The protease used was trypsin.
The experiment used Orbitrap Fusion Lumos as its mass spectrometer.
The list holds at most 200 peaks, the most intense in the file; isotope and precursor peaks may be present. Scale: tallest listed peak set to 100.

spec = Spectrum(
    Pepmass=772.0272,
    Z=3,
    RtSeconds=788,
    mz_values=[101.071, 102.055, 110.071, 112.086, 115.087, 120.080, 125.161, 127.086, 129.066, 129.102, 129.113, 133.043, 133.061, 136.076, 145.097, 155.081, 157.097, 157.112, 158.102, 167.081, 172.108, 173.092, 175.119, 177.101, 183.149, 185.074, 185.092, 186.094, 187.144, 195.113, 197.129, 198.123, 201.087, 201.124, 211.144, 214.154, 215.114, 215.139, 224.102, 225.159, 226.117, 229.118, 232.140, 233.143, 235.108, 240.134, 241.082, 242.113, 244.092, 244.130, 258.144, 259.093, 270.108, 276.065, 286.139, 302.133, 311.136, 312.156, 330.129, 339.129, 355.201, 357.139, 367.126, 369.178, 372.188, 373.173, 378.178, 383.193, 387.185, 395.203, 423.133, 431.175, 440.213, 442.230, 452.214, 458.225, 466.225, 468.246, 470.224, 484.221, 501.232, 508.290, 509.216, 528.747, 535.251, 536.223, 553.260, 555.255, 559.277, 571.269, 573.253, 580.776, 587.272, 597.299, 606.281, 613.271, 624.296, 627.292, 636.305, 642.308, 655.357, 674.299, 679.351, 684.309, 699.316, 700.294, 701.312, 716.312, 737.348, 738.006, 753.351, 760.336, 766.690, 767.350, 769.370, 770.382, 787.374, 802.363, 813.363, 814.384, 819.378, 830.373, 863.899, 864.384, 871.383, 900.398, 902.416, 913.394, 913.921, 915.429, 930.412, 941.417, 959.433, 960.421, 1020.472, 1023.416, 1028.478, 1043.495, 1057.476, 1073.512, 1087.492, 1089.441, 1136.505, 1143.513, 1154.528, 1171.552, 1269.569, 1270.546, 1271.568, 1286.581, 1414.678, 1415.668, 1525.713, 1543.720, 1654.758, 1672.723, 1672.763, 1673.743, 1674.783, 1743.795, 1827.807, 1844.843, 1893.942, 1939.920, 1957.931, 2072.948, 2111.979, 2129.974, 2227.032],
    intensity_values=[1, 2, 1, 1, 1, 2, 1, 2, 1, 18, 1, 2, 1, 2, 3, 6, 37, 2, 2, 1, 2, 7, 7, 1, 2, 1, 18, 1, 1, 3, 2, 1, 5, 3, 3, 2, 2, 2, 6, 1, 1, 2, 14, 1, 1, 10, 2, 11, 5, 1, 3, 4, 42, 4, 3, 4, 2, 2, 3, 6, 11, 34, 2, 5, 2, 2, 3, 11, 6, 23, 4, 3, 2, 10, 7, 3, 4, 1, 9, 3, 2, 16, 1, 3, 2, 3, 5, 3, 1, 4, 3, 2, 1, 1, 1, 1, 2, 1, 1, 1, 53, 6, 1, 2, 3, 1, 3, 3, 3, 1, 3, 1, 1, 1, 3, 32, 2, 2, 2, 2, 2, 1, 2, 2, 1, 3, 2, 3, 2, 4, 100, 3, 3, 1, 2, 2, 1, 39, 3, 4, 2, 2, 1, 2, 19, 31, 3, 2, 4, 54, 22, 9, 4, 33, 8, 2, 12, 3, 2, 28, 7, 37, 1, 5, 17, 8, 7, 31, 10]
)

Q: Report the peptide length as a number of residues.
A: Its length is 20 residues.

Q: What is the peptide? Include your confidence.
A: SPGDLTAEEKDQIC[Carbamidomethyl]DFLYGR
Confidence in the match: 99%

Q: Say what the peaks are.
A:
101.071	imm. Q
102.055	imm. E
112.086	imm. R-NH3
120.080	imm. F
127.086	int. PG-CO
129.113	imm. R
133.043	imm. C(cam)
136.076	imm. Y
145.097	int. TA-CO
155.081	int. PG
157.097	a2
158.102	a2 13C
167.081	b2-H2O
173.092	int. TA
175.119	y1
185.092	b2
186.094	b2 13C
187.144	int. LT-CO
197.129	int. LT-H2O
201.087	int. AE
201.124	int. DL-CO
215.114	y2-NH3
215.139	int. LT
224.102	b3-H2O
229.118	int. DL
232.140	y2
233.143	y2 13C
240.134	int. EK-H2O
241.082	int. EE-H2O
242.113	b3
244.092	int. DQ
244.130	int. KD
258.144	int. EK
259.093	int. EE
270.108	int. PGD
276.065	int. C[Carbamidomethyl]D
286.139	int. GDL
302.133	int. TAE
330.129	int. AEE
339.129	b4-H2O
357.139	b4
369.178	int. EEK-H2O
372.188	int. KDQ
373.173	int. EKD
378.178	y3-NH3
383.193	int. PGDL
387.185	int. EEK
395.203	y3
423.133	int. C[Carbamidomethyl]DF
431.175	int. TAEE
442.230	a5
452.214	b5-H2O
458.225	int. AEEK
470.224	b5
501.232	int. EKDQ
508.290	y4
553.260	b6-H2O
571.269	b6
624.296	b7-H2O
642.308	b7
655.357	y5
770.382	y6
900.398	b9
913.394	y7-NH3
913.921	y15-H2O^2
930.412	y7
1043.495	y8
1143.513	b11
1154.528	y9-NH3
1171.552	y9
1271.568	b12
1286.581	y10
1414.678	y11
1525.713	y12-H2O
1543.720	y12
1654.758	y13-H2O
1672.763	y13
1743.795	y14
1827.807	y15-NH3
1844.843	y15
1939.920	y16-H2O
1957.931	y16
2072.948	y17
2111.979	y18-H2O
2129.974	y18
2227.032	y19

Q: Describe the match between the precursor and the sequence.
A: By calculation the m/z is 772.0267, which means an error of +0.6 ppm.